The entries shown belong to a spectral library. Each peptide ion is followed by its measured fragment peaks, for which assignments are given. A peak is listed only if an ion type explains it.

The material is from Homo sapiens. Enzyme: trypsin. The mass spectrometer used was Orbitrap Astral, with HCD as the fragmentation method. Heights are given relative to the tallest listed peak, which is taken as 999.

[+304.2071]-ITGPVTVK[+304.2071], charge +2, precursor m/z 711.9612
305.215:672 (whole tag)
390.303:627 (a(1))
418.303:288 (b(1))
451.326:477 (y(1))
519.342:190 (b(2))
873.531:138 (b(6))
904.578:577 (y(6))
1005.624:999 (y(7))
Reliability: 0.90

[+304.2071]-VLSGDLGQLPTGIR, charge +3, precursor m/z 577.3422
145.060:62 (int SG)
171.112:84 (int LG)
175.119:151 (y(1))
186.086:100 (int GQ)
260.087:87 (int SGD)
272.165:182 (y(5)++)
299.172:55 (int LGQ)
376.288:67 (a(1))
404.282:265 (b(1))
446.272:162 (y(4))
517.367:272 (b(2))
526.296:50 (y(5)-NH3)
543.323:999 (y(5))
604.405:45 (b(3))
638.395:59 (y(6)-H2O)
639.381:66 (y(6)-NH3)
656.409:422 (y(6))
776.447:660 (b(5))
784.463:106 (y(7))
824.458:63 (y(8)-NH3)
841.486:270 (y(8))
946.546:105 (b(7))
Reliability: 0.99